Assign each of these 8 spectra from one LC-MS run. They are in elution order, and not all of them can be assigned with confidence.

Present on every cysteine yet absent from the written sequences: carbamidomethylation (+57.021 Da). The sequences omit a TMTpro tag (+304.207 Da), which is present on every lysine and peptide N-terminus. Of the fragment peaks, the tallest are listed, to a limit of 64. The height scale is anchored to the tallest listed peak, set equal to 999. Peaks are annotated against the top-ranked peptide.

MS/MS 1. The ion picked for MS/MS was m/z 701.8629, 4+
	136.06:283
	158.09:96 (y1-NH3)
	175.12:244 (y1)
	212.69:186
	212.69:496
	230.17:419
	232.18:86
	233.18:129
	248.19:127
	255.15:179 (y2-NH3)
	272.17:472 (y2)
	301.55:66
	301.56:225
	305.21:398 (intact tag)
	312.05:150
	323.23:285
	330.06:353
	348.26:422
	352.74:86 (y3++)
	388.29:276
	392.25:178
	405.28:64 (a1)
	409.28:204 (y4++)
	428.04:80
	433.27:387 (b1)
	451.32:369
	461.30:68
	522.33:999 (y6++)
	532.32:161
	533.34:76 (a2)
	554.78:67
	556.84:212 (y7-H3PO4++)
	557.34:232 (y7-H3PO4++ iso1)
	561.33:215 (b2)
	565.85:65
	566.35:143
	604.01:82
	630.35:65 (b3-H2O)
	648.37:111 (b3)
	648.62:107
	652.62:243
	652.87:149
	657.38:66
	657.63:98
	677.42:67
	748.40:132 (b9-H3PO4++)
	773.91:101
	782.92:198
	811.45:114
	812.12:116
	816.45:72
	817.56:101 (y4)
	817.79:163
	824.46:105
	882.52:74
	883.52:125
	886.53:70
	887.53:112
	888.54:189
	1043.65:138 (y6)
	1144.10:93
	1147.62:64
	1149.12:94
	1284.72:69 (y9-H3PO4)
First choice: QQSSS(ph)SKGDS(ph)PELKPR picked at isotope +1 (very weak); QQSS(ph)SSKGDS(ph)PELKPR picked at isotope +1 (very weak); QQSSSS(ph)KGDS(ph)PELKPR picked at isotope +1 (very weak); QQS(ph)SSSKGDS(ph)PELKPR picked at isotope +1 (very weak)

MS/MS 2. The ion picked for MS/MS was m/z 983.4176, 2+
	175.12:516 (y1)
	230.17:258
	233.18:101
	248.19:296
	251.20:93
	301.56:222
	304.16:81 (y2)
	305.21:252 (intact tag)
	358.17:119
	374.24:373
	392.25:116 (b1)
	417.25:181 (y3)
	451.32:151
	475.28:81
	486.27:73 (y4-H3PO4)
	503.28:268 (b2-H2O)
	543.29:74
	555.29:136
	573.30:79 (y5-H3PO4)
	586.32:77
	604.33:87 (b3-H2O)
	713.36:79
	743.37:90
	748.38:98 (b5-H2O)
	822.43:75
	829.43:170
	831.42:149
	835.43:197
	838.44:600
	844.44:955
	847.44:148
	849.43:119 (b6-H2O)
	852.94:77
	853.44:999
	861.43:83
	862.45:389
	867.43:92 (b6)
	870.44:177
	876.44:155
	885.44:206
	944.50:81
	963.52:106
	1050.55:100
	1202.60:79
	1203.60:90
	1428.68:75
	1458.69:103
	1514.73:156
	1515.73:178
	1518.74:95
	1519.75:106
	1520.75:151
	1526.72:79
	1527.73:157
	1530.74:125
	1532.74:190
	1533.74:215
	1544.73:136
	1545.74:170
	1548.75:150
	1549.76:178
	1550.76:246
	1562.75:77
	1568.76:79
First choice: SETGSTIS(ph)M(ox)SS(ph)LER picked at isotope +1 (very weak); S(ph)ETGSTISM(ox)SS(ph)LER picked at isotope +1 (very weak); SET(ph)GSTISM(ox)SS(ph)LER picked at isotope +1 (very weak); SETGS(ph)TISM(ox)SS(ph)LER picked at isotope +1 (very weak)

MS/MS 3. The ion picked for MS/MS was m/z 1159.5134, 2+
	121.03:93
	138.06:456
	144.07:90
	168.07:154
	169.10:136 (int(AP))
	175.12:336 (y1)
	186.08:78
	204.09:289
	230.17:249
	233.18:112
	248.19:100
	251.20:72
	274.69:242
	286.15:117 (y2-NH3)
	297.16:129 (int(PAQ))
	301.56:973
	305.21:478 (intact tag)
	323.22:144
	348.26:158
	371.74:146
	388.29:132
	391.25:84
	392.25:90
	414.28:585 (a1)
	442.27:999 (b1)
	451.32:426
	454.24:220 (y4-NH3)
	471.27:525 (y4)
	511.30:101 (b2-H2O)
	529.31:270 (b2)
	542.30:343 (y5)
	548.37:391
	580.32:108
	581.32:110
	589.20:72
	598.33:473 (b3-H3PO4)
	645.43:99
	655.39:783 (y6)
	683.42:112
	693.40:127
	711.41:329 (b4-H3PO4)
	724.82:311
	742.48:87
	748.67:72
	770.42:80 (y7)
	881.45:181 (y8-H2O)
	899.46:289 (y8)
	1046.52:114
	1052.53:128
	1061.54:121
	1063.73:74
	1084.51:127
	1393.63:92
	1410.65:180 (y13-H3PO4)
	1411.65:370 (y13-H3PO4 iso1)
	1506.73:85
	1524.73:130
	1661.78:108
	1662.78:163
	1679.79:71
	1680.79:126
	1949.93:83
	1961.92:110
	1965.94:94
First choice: HSS(ph)LPTES(ph)DEDIAPAQR picked at isotope +1 (weak); HSS(ph)LPT(ph)ESDEDIAPAQR picked at isotope +1 (weak)

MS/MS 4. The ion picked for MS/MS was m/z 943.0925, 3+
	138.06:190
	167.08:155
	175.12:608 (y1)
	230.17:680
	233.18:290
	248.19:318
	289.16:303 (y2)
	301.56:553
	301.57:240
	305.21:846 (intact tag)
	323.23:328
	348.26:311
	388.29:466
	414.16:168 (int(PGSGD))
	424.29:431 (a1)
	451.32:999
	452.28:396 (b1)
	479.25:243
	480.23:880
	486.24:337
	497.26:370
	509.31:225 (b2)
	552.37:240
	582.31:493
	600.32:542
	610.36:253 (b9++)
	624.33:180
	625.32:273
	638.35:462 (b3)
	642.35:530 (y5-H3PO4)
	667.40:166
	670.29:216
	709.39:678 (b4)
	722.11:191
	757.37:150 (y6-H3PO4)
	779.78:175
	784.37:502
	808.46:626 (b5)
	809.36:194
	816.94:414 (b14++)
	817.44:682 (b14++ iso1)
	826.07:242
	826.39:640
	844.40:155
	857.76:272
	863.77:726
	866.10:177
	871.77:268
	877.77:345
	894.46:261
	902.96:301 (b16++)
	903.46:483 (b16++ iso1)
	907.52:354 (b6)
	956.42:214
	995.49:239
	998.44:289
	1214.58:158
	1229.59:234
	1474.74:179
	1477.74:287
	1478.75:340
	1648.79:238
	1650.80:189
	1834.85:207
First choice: FGEAVVVGRPGSGDGDS(ph)DQS(ph)RNR picked at isotope +1 (strong); FGEAVVVGRPGS(ph)GDGDSDQS(ph)RNR picked at isotope +1 (very weak)

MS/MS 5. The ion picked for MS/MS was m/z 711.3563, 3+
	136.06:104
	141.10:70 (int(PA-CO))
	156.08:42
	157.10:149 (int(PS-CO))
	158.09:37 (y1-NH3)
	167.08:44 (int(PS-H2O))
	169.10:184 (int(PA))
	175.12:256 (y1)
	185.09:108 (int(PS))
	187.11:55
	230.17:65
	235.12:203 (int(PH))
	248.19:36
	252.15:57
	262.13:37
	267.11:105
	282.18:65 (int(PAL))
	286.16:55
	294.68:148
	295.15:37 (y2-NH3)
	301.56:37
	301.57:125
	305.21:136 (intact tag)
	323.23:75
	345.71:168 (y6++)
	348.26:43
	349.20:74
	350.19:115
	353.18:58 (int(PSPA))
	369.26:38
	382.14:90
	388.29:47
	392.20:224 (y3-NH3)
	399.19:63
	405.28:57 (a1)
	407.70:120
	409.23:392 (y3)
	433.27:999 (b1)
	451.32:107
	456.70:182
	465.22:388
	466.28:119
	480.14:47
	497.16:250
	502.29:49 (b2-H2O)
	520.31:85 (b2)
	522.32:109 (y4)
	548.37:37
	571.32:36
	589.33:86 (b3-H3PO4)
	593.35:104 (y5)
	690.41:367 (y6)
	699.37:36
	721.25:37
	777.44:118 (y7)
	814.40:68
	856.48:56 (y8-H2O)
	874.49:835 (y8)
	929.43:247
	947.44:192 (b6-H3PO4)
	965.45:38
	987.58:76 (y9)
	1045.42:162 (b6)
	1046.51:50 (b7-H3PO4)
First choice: QSS(ph)QDDVLPSPALPHR picked at isotope +1 (strong)

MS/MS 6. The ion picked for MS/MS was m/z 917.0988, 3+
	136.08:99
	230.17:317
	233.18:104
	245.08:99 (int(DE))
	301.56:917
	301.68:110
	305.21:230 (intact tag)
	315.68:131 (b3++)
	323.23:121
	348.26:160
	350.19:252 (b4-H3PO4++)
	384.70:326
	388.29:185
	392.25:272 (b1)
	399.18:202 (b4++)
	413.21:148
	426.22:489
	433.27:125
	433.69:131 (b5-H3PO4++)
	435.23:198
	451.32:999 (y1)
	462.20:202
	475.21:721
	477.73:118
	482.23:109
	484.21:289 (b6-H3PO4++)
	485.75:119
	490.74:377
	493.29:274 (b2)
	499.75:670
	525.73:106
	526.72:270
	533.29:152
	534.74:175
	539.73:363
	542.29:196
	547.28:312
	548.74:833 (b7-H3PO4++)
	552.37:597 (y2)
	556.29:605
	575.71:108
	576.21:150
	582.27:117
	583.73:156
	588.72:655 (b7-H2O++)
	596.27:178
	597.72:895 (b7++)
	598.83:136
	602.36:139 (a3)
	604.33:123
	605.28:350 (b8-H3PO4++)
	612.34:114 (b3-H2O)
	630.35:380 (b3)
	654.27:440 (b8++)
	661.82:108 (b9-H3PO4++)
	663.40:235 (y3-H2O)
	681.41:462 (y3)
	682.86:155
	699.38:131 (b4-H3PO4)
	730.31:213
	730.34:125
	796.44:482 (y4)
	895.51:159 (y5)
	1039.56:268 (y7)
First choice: STHS(ph)S(ph)TELLASMGSVDETK picked at isotope +1 (strong); STHS(ph)ST(ph)ELLASMGSVDETK picked at isotope +1 (very weak)

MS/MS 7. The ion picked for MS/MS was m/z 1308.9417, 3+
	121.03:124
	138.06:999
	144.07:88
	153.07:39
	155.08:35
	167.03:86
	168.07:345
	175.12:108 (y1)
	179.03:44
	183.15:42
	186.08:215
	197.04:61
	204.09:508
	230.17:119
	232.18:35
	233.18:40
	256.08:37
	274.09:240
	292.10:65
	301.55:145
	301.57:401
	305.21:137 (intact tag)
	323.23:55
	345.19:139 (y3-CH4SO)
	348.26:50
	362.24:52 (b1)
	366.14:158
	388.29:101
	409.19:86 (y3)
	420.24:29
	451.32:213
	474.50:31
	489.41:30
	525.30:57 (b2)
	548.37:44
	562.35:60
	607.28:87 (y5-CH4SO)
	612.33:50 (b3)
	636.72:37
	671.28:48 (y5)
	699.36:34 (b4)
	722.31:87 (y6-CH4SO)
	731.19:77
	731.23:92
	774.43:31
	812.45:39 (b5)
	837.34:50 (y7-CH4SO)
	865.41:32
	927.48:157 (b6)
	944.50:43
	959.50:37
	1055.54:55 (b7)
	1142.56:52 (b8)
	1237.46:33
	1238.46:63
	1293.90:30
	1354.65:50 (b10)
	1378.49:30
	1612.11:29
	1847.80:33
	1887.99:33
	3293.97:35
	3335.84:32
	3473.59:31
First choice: GYSSLDQSPDEKPLVALDTDS(ph)DDDFDM(ox)SR picked at isotope +2 (weak); GYSSLDQSPDEKPLVALDT(ph)DSDDDFDM(ox)SR picked at isotope +2 (weak)

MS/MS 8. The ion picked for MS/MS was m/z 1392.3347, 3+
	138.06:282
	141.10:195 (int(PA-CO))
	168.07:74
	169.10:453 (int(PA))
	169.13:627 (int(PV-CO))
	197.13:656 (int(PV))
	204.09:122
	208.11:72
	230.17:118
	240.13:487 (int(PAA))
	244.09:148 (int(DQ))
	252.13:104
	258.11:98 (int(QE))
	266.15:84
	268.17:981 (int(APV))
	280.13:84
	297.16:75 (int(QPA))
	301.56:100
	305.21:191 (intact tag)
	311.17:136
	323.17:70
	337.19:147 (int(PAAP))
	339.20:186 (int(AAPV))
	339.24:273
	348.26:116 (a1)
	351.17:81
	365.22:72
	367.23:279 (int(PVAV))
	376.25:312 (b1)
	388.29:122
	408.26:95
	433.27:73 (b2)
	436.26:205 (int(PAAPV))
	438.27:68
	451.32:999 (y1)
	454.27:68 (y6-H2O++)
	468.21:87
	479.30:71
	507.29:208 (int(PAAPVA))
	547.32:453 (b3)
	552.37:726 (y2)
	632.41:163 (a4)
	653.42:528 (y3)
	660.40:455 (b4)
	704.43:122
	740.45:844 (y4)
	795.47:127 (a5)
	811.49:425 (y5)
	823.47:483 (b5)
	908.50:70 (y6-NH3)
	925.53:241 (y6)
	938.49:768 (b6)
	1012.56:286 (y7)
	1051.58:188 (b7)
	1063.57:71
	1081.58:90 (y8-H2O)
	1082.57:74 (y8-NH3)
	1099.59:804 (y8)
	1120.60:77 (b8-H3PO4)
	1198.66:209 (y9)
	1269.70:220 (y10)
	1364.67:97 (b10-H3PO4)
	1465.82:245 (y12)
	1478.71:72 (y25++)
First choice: AGNLYDIS(ph)EDNS(ph)LQELDQPAAPVAVSSNASTTK picked at isotope +1 (strong)

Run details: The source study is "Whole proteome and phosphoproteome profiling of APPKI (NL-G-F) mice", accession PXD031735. Organism: Mus musculus. Brains lysed, digested, labeled with 16 TMT tags and pooled; basic pH RP fractionation, 95% phosphopeptide enrichment and 5% whole proteome; nano-LC 2.5 h (proteome) or 4 h (phospho) gradient on Q Exactive HF. The sample: material: brain. The enzyme used for digestion was trypsin. The fragmentation method was HCD, and the measurements were made on Q Exactive HF.